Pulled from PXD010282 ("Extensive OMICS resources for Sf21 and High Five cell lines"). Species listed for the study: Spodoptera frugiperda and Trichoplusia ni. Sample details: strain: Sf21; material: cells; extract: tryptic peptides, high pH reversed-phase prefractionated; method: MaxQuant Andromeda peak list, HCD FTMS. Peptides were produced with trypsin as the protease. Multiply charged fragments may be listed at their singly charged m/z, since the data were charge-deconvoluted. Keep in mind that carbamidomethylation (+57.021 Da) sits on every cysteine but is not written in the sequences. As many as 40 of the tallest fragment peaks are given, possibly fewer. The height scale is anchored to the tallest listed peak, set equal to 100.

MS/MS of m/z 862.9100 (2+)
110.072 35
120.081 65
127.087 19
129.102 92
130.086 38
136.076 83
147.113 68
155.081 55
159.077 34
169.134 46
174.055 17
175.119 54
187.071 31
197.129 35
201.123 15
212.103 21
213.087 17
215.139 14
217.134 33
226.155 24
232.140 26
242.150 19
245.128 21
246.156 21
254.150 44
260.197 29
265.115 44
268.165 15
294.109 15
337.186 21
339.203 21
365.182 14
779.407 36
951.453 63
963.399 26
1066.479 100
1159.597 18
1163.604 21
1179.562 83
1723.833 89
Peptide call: YEGPVIDGDTW(kyn)LEAR
Estimated probability: 35%
Competing matches: something unlisted 65%
Precursor neutral mass: 1723.805 Da
Assigned peaks: immonium Y at 136.076, y1 at 175.119, y2 at 246.156, GPV internal at 254.150, a2 at 265.115, y6 at 779.407, y8 at 951.453, y9 at 1066.479, y10 at 1179.562